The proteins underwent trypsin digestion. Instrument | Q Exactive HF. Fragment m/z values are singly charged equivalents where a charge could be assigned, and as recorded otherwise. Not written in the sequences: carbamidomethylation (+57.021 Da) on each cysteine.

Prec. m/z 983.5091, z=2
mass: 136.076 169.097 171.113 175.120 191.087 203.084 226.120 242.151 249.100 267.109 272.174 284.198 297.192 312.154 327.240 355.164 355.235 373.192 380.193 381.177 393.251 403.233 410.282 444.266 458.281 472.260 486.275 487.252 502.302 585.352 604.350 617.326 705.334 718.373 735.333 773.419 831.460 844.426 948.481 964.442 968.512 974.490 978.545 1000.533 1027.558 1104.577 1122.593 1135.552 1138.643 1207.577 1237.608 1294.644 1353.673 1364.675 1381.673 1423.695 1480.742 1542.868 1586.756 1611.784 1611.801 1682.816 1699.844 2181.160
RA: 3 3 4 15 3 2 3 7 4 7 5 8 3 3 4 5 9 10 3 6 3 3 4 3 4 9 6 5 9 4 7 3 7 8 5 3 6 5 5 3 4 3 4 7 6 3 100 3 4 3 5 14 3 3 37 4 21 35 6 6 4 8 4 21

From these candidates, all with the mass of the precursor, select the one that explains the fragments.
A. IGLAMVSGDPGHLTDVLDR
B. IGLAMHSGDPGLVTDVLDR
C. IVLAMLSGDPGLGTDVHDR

Chosen: A (IGLAMVSGDPGHLTDVLDR). Totals of matched b and y ions: 20 for A, 12 for B and 1 for C.

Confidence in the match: firm
Ions assigned: 175.120 [y1], 403.233 [y3], 502.302 [y4], 617.326 [y5], 718.373 [y6], 831.460 [y7], 968.512 [y8], 1122.593 [y10], 1237.608 [y11], 1294.644 [y12], 1381.673 [y13], 1480.742 [y14], 1611.784 [y15], 1682.816 [y16], 171.113 [b2], 284.198 [b3], 355.235 [b4], 486.275 [b5], 844.426 [b9], 1135.552 [b12], 1104.577 [y10-H2O], 327.240 [a4], 458.281 [a5], 203.084 [int AM], 242.151 [int GLA], 373.192 [int GLAM]